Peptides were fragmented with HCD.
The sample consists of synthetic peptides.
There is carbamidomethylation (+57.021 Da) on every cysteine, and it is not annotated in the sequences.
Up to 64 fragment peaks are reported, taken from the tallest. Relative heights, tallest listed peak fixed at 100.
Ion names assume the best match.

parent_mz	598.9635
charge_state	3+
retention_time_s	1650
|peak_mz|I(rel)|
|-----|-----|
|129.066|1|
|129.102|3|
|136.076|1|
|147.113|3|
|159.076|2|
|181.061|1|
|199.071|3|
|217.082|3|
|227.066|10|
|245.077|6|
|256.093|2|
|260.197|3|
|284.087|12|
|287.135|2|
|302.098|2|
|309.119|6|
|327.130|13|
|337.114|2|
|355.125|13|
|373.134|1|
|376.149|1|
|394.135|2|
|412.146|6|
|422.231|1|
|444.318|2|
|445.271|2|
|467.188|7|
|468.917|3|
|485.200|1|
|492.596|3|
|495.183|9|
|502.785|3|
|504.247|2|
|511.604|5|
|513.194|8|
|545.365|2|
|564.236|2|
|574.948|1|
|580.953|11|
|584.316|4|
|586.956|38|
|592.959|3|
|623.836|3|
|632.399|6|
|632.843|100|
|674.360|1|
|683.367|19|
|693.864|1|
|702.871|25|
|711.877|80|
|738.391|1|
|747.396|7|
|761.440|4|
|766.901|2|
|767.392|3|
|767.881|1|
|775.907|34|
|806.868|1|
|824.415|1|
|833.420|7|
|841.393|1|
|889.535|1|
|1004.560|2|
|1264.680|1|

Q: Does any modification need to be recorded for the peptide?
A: Modifications to report: none.

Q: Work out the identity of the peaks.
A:
- 632.843: y11++
- 711.877: y13++
- 775.907: y15++
- 702.871: y13-H2O++
- 683.367: y12++
- 355.125: b4-H2O
- 284.087: b3-H2O
- 227.066: b2-H2O
- 513.194: b6-H2O
- 747.396: y14++
- 833.420: y16++
- 632.399: y6
- 412.146: b5-H2O
- 245.077: b2
- 584.316: y10++
- 761.440: y7
- 623.836: y11-H2O++
- 217.082: a2
- 260.197: y2
- 767.392: y15-NH3++
- 502.785: y9++
- 592.959: prec-H2O+++
- 129.102: y1-H2O
- 147.113: y1
- 545.365: y5
- 766.901: y15-H2O++
- 445.271: y8++
- 302.098: b3
- 1004.560: y9
- 504.247: int. PYDK
- 287.135: int. GAGT
- 159.076: int. GT
- 444.318: y4
- 376.149: int. PYD
- 1264.680: y11
- 674.360: y12-H2O++
- 889.535: y8
- 824.415: y16-H2O++
- 129.066: int. GA
- 136.076: imm Y
- 738.391: y14-H2O++
- 373.134: b4

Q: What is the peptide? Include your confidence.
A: EDGAGTPYDKESTAIIK
Confidence: 99%

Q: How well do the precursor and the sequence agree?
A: +0.2 ppm, based on a calculated m/z of 598.9634.

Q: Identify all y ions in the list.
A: y1, y2, y4, y5, y6, y7, y8, y9, y10, y11, y12, y13, y14, y15 and y16.

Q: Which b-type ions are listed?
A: b2, b3 and b4.